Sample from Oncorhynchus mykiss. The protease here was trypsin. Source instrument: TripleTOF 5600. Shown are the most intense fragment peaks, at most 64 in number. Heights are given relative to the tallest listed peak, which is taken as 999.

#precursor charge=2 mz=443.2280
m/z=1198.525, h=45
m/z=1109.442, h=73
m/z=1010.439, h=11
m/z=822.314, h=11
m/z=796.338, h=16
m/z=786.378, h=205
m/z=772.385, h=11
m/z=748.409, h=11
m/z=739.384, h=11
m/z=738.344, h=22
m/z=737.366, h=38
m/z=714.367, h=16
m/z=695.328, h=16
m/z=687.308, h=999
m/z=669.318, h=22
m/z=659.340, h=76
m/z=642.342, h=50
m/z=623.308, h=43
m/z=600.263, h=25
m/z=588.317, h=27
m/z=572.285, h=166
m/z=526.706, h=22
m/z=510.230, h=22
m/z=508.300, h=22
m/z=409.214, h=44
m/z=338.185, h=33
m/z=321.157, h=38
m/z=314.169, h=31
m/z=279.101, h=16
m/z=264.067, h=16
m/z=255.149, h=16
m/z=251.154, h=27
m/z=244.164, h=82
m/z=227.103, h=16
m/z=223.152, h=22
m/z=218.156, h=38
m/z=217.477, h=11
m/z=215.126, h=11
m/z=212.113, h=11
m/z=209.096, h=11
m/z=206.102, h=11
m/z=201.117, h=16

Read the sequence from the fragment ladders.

Precursor m/z 443.2280, charge 2+, neutral mass 884.441 Da.

y series, reading in from the C-terminus, initial value water plus a proton (19.018):
y2 338.185: +319.167 = a mass that would fit R + Y
y3 409.214: +71.029 = A
y4 572.285: +163.071 = Y
y5 687.308: +115.023 = D
y6 786.378: +99.070 = V
From the last y ion to the intact peptide (MH+): 99.07 = V

Putting the steps together: VVDYA[319.167]. This is not a full sequence.

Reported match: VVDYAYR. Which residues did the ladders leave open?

YR weighs 319.164, for the gap of 319.167.
Peptide mass: 884.439 Da (calculated).

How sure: 0.99
Marked peaks: 687.31 -> y5+ | 786.38 -> y6+ | 572.29 -> y4+ | 409.21 -> y3+ | 321.16 -> y2-NH3+ | 338.19 -> y2+ | 314.17 -> b3+